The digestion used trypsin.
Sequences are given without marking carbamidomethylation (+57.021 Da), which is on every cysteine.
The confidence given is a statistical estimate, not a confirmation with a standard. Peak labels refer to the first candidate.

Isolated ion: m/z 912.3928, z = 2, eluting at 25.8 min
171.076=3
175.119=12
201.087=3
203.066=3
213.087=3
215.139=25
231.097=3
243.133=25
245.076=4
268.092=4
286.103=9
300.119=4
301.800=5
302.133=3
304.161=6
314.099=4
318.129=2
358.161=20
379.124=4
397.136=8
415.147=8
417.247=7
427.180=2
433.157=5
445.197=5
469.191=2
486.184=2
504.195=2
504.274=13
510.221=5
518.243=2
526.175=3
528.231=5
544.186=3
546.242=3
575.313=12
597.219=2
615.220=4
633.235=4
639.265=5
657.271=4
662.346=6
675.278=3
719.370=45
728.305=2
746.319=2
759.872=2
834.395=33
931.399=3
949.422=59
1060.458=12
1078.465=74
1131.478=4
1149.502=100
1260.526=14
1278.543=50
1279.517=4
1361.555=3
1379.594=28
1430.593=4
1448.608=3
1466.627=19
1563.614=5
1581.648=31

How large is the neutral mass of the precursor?
By the relation M = (m/z − 1.00728) × 2, M is 1822.771 Da.

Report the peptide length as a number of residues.
17 residues long.

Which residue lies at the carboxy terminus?
Arginine (R).

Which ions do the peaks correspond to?
ion	m/z
y1	175.119
internal EA	201.087
internal DS	203.066
internal TE-H2O	213.087
a2	215.139
internal TE	231.097
b2	243.133
internal ED	245.076
internal STE-H2O	300.119
internal TEA	302.133
y2	304.161
internal STE	318.129
b3	358.161
y3	417.247
b4-H2O	427.180
internal EDST	433.157
b4	445.197
y4	504.274
a5	518.243
b5-H2O	528.231
b5	546.242
y5	575.313
b6-H2O	657.271
y6	662.346
b6	675.278
y7	719.370
b7-H2O	728.305
b7	746.319
y8	834.395
y9	949.422
y10-H2O	1060.458
y10	1078.465
y11-H2O	1131.478
y11	1149.502
y12-H2O	1260.526
y12	1278.543
y13	1379.594
y14-H2O	1448.608
y14	1466.627
y15	1581.648

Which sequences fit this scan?
LEDSTEAEDDGSASLER [very high]

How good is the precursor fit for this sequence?
Error +0.3 ppm vs. calculated m/z 912.3925.

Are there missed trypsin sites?
Count: 0.